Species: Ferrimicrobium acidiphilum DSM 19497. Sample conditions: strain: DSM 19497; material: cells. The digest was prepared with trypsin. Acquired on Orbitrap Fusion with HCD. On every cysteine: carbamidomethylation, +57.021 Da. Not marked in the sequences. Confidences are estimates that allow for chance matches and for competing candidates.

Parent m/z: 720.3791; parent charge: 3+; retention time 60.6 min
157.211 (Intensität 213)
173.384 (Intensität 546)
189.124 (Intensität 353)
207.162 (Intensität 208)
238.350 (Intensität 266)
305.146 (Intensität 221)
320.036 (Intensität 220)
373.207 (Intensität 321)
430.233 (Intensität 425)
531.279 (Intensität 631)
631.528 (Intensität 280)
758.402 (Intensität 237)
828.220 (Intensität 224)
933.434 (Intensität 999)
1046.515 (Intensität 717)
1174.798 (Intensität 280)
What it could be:
  IAAQEAGYELLNELLTGPSGL	90%
Chemical formula: C96H155N23O33 | Error: -0.1 ppm | Bond coverage: 6 of 20 | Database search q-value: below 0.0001 | From protein: Large ribosomal subunit protein uL10 (rplJ, A0A0D8FWM3) | Position in protein: 63-83 | Cleavage: one end was not made by the enzyme
Ion assignments:
157.211 (Intensität 213) <n/a>
173.384 (Intensität 546) <n/a>
189.124 (Intensität 353) <y2>
207.162 (Intensität 208) <n/a>
238.350 (Intensität 266) <n/a>
305.146 (Intensität 221) <n/a>
320.036 (Intensität 220) <n/a>
373.207 (Intensität 321) <y4>
430.233 (Intensität 425) <y5>
531.279 (Intensität 631) <y6>
631.528 (Intensität 280) <n/a>
758.402 (Intensität 237) <n/a>
828.220 (Intensität 224) <n/a>
933.434 (Intensität 999) <b9>
1046.515 (Intensität 717) <b10>
1174.798 (Intensität 280) <n/a>